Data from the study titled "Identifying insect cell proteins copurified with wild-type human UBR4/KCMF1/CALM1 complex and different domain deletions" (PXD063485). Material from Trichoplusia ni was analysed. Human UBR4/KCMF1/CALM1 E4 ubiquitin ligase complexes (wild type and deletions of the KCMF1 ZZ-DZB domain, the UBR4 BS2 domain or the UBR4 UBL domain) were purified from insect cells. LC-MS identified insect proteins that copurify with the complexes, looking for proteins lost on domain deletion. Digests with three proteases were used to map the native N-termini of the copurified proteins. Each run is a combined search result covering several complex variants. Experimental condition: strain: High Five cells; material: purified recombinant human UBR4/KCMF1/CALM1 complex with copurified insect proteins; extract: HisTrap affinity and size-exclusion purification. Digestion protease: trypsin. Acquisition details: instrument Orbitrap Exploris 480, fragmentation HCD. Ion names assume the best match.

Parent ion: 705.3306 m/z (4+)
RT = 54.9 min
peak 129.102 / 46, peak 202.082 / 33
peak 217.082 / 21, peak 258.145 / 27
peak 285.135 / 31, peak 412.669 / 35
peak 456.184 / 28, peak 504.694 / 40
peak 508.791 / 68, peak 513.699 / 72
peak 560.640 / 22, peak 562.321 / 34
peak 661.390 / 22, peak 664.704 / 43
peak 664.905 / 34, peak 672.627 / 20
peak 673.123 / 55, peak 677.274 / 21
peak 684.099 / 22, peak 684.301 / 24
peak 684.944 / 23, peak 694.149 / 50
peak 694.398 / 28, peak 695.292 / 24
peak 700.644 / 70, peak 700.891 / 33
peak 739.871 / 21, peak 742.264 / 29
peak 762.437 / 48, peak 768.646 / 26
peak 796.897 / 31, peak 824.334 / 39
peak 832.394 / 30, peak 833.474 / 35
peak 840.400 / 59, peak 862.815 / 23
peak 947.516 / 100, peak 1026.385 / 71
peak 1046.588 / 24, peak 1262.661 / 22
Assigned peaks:
562.321	y5
661.390	y6 +V
762.437	y7 +T
833.474	y8 +A
947.516	y9 +N
1046.588	y10 +V
1262.661	y12 +DT
739.871	y14^2 +SE
796.897	y15^2 +N
840.400	y16^2 +S
285.135	b2 +FH
695.292	b6
824.334	b7 +E
412.669	b7^2
456.184	b8^2 +S
1026.385	b9 +D
513.699	b9^2
129.102	y1-H2O
677.274	b6-H2O
504.694	b9-H2O^2
202.082	int(SN)
217.082	int(ES)
Assignment: FHHDSAESDLSNSEDTVNATVDATKK
Probability: 0.90
Alternative assignments: nothing close
Chemical formula: C116H180N34O48
Calculated mass: 2817.2689 Da
Precursor mass error: +8.6 ppm
Backbone bonds with an ion: 15 of 25
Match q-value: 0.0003
Source protein: Perilipin-4-like isoform X2 (LOC113502218, A0A7E5WH50)
Residues: 942-967
Organism: Trichoplusia ni
Specificity: one end was not made by the enzyme